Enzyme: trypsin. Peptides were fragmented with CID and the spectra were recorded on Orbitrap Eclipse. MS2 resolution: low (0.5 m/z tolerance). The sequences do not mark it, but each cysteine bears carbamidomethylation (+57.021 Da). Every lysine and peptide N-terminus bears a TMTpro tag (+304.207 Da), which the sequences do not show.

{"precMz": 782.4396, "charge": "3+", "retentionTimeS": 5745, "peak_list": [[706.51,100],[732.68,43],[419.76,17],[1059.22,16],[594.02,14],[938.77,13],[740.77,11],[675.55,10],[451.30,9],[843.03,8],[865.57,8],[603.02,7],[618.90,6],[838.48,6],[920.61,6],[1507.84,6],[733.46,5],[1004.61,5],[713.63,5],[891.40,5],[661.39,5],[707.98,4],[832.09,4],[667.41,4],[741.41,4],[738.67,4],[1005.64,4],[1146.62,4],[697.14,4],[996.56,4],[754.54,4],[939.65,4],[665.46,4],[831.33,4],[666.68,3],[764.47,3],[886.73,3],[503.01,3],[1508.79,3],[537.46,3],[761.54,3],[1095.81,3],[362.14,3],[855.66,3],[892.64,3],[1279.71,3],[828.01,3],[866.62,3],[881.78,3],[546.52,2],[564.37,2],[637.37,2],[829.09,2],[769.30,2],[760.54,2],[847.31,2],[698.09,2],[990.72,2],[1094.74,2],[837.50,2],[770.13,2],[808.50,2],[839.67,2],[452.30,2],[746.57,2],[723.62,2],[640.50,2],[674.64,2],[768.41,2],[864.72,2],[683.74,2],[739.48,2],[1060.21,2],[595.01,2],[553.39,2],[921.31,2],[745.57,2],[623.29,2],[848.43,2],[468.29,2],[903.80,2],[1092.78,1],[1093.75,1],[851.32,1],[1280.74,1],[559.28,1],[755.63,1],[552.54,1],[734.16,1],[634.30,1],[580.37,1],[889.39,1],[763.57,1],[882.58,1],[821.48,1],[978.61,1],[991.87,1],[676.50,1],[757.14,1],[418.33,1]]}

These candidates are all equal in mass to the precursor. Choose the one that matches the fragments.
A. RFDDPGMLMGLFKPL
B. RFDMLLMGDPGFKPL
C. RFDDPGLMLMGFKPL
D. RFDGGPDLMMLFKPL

C, sequence RFDDPGLMLMGFKPL. Match counts for b and y ions: 15 for A, 10 for B, 18 for C and 12 for D.

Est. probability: 0.99
Fragment matches: {"661.39": "y3", "808.50": "y4", "865.57": "y5", "996.56": "y6", "1507.84": "y11", "754.54": "y11^2", "838.48": "b4", "419.76": "b4^2", "618.90": "b8^2", "675.55": "b9^2", "740.77": "b10^2", "843.03": "b12^2", "1059.22": "b13^2", "732.68": "b10-NH3^2 or b14-H2O^3", "839.67": "b4 M+1", "866.62": "y5 M+1", "1508.79": "y11 M+1"}